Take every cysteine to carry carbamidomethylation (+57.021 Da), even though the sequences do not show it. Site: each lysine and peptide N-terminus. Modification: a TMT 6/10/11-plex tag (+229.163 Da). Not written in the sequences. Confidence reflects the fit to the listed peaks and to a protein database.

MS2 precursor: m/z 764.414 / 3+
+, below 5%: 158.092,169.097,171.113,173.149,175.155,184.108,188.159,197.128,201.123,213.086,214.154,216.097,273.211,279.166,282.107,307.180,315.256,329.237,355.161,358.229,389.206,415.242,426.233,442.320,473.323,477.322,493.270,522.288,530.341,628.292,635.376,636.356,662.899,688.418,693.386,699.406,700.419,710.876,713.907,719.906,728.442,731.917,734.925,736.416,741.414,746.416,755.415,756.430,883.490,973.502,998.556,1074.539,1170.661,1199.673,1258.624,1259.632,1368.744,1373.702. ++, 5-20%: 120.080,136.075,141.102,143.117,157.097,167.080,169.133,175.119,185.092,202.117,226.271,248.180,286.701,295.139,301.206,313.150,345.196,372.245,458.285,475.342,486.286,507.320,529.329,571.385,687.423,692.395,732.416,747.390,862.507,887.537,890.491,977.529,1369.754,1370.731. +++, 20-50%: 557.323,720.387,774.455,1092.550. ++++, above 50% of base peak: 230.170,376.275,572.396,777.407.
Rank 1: AANAYGISDPSQISDPVK 0.99
Modifications: only the fixed ones
Formula: C95[13C]8H165N23[15N]2O33
Matched intensity: 71%
Bond coverage: 15 of 17
Source protein: Roundabout homolog 1 (ROBO1, Q9Y6N7)
Residues: 636-653
Taxon: Homo sapiens
Observed mass: 2290.220 Da
Peak assignments: y1 376.275 | y2 475.342 | y3 572.396 | y3 2+ 286.701 | y4 687.423 | y5 774.455 | y6 887.537 | y9 1199.673 | b1 301.206 | b2 372.245 | b3 486.286 | b4 557.323 | b5 720.387 | b6 777.407 | b7 890.491 | b8 977.529 | b9 1092.550 | b9-H2O 1074.539 | b11-H2O 1258.624 | a1 273.211 | a4 529.329 | a5 692.395 | internal GI-CO 143.117 | internal PS-CO 157.097 | internal PS-H2O 167.080 | internal PV-CO 169.133 | internal GI 171.113 | internal PS 185.092 | internal PV 197.128 | internal IS 201.123 | internal DP 213.086 | internal SQ 216.097 | internal PSQ-H2O 295.139 | internal PSQ 313.150 | internal PSQI 426.233 | internal PSQISD 628.292 | Imm-Y 136.075 | cleaved tag 230.170 | b11-H2O isotope 1259.632

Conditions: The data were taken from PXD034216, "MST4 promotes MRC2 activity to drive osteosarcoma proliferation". The sample was obtained from Homo sapiens. The sample: strain: SaOS-2; material: osteosarcoma cells; tmt mix: MST4 overexpression and empty vector control, three replicates each. Protease for the digest: trypsin. Instrument: Orbitrap Fusion, HCD.